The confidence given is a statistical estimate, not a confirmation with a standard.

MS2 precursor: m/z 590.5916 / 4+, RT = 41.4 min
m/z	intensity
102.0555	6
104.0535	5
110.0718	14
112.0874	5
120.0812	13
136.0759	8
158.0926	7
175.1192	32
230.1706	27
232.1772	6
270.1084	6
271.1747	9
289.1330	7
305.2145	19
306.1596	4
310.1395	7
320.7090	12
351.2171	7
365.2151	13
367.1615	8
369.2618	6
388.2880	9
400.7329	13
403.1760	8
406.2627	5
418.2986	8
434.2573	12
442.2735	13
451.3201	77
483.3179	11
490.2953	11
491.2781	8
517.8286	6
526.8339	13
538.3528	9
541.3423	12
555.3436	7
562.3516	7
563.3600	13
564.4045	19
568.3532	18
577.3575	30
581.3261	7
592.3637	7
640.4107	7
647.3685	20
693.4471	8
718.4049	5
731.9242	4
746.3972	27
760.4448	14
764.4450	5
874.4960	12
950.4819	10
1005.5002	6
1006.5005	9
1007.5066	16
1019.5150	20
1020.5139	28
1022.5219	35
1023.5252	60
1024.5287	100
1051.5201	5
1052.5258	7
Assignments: 451.3201 = y1+ +K[+304.2071] | 564.4045 = y2+ +L | 693.4471 = y3+ +E | 369.2618 = b1++ +[+304.2071]-K[+304.2071] | 483.3179 = b3++ +VE | 526.8339 = b4++ +S | 577.3575 = b5++ +T | 731.9242 = b8++ +PPD | 517.8286 = b4-H2O++ | 568.3532 = b5-H2O++ | 270.1084 = internal PDG | 310.1395 = internal PPD | 367.1615 = internal PPDG | 102.0555 = imm. E | 104.0535 = imm. M | 305.2145 = whole tag
Best match: [+304.2071]-K[+304.2071]VESTPPDGM[+15.9949]ELK[+304.2071], 99%
PTMs: a TMTpro tag on the N-terminus, a TMTpro tag on K1, oxidation on M10 and a TMTpro tag on K13
Calculated monoisotopic mass: 2358.3286 Da
Mass error: +3.7 ppm
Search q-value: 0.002
Protein: Protein SGT1 homolog B (SGT1B, Q9SUT5)
Precursor neutral mass: 2358.337 Da
Order taken from the database: V2-E3, P6-D8, G9-M10

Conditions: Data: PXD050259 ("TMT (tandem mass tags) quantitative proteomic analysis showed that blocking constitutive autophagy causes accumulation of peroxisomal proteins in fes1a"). Species of origin: Arabidopsis thaliana. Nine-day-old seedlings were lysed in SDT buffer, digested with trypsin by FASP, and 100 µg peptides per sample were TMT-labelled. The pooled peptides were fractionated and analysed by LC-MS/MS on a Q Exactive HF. The sample: material: seedlings; medium: MS solid medium. The sample was digested using trypsin. Mass spectrometer: Q Exactive HF. Fragmentation method: HCD.